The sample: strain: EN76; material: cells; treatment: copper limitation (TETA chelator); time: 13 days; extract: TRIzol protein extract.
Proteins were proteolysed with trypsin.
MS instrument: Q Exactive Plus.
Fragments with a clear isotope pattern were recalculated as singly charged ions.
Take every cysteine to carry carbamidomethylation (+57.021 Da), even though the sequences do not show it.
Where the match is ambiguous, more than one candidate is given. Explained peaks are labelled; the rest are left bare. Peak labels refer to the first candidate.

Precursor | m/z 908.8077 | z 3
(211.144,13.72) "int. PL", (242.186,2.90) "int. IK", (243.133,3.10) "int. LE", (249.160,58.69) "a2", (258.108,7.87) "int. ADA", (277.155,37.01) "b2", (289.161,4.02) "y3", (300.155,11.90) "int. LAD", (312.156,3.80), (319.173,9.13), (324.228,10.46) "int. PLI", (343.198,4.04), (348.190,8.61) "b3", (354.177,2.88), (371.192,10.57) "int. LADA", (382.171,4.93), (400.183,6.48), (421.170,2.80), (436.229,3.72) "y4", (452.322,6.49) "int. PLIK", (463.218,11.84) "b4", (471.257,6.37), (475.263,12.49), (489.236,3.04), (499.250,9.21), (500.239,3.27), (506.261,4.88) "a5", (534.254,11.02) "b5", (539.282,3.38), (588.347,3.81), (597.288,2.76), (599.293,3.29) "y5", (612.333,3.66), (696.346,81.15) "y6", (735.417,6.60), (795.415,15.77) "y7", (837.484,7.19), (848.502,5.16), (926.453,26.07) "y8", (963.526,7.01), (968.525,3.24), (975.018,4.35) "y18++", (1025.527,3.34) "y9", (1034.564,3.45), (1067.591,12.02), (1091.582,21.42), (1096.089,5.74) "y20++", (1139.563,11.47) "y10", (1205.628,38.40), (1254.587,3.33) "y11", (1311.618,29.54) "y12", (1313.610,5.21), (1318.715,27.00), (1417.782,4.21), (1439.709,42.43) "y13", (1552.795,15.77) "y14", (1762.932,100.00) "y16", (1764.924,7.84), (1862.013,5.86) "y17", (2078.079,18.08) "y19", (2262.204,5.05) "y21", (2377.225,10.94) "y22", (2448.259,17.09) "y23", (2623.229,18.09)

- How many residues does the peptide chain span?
  25 amino acid residues.

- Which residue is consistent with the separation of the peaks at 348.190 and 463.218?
  Measured gap 115.028 versus residue mass 115.027: a match to aspartate (D).

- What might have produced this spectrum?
  YLADALESVPLIKGDNVMVPYFGGR
Certainty: firm